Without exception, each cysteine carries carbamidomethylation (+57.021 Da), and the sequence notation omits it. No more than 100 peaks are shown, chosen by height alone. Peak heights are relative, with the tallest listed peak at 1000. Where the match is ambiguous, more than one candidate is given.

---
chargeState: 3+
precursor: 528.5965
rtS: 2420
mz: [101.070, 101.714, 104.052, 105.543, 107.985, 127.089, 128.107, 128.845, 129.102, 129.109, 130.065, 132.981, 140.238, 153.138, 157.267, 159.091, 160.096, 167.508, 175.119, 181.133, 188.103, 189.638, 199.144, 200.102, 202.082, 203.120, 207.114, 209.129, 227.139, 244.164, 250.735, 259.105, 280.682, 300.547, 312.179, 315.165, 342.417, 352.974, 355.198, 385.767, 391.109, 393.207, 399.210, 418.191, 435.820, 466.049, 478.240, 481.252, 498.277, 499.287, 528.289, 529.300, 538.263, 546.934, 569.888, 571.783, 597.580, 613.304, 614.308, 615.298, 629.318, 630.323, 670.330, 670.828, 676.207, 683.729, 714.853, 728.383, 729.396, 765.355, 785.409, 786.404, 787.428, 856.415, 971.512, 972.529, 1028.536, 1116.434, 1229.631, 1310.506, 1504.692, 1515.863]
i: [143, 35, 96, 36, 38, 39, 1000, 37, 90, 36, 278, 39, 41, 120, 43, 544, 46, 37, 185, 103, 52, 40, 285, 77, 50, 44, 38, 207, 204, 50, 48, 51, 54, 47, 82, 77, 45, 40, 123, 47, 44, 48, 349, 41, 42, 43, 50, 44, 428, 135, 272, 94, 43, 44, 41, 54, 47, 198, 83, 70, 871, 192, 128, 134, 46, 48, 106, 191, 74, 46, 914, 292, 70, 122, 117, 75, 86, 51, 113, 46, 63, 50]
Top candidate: [Acetyl]-LAQSNGWGVMVSHR
ID confidence: 0.99
Explained intensity: 66%; Backbone bonds with an ion: 12 of 13; Protein's organism: Homo sapiens; Neutral mass: 1582.768 Da; Stretches of unproven order: N5-G6
Interpreted peaks: 101.070 is imm(Q) | 104.052 is imm(M) | 128.107 is a1+ | 129.109 is a1+ iso1 | 159.091 is imm(W) | 160.096 is imm(W) iso1 | 175.119 is y1+ | 199.144 is a2+ | 200.102 is internal AQ | 202.082 is internal SN | 209.129 is b2-H2O+ | 227.139 is b2+ | 259.105 is internal SNG | 312.179 is y2+ | 315.165 is y5++ | 355.198 is b3+ | 393.207 is y7++ | 399.210 is y3+ | 481.252 is y4-NH3+ | 498.277 is y4+ | 538.263 is b5-H2O+ | 571.783 is y10++ | 613.304 is b6+ | 614.308 is b6+ iso1 | 615.298 is y11++ | 629.318 is y5+ | 630.323 is y5+ iso1 | 670.330 is y12-H2O++ | 670.828 is y12-H2O++ iso1 | 714.853 is y13++ | 728.383 is y6+ | 785.409 is y7+

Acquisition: In terms of species, the sample is from Homo sapiens. The digestion used trypsin. Which fragmentation method? HCD.